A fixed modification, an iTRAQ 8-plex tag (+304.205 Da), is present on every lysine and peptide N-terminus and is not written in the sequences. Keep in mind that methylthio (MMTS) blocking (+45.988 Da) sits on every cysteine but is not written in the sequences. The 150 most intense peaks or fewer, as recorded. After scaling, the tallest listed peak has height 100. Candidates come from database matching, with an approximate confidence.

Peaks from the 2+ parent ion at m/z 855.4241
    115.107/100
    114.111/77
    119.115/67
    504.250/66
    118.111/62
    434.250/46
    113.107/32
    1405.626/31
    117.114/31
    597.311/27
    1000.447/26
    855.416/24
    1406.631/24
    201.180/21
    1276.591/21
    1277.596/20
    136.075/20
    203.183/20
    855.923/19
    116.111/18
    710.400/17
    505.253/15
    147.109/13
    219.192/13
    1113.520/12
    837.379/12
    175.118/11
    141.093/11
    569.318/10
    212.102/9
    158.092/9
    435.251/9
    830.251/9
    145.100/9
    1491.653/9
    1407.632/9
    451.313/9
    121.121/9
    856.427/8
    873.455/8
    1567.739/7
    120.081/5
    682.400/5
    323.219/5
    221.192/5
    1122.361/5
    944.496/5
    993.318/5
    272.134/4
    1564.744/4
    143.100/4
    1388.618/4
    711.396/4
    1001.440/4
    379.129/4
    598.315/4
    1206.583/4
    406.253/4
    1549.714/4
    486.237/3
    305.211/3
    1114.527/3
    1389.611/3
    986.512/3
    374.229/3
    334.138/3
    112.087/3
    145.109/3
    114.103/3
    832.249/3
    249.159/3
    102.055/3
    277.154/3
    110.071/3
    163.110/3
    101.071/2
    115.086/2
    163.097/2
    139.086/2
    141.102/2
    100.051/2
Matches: {"EYIYAFDSQGGR": 0.99}
Modifications: only the fixed ones | Formula: C70[13C]7H112N19[15N]O24 | Monoisotopic mass: 1708.8364 Da | Matched intensity: 75% | Bond coverage: 7 of 11 | Precursor neutral mass: 1708.834 Da | Residues the ladder does not order: F6-D7, S8-G11
Peak annotations: 175.118 y1, 504.250 y5, 837.379 y8, 1000.447 y9, 1113.520 y10, 1276.591 y11, 434.250 b1, 597.311 b2, 710.400 b3, 873.455 b4, 944.496 b5, 1206.583 b7, 158.092 y1-NH3, 272.134 y3-NH3, 486.237 y5-H2O, 406.253 a1, 569.318 a2, 682.400 a3, 855.416 precursor^2, 249.159 int. YI-CO, 277.154 int. YI, 334.138 int. AFD, 101.071 immonium Q, 102.055 immonium E, 112.087 immonium R-NH3, 136.075 immonium Y, 305.211 cleaved tag, 113.107 tag reporter, 114.103 tag reporter, 114.111 tag reporter, 115.107 tag reporter, 116.111 tag reporter, 117.114 tag reporter, 118.111 tag reporter, 119.115 tag reporter, 121.121 tag reporter, 435.251 b1 isotope, 505.253 y5 isotope, 598.315 b2 isotope, 855.923 precursor^2 isotope, 856.427 precursor^2 2nd isotope, 1114.527 y10 isotope, 1277.596 y11 isotope

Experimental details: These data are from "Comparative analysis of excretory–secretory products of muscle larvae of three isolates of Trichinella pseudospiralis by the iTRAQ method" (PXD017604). Sample from Trichinella pseudospiralis. Recorded for this sample: material: excretory-secretory products of muscle larvae; time: muscle larva stage; isolates mixed: USA, Australia, Russia (2 channels each). The proteins were cleaved with trypsin. These spectra were measured on Q Exactive.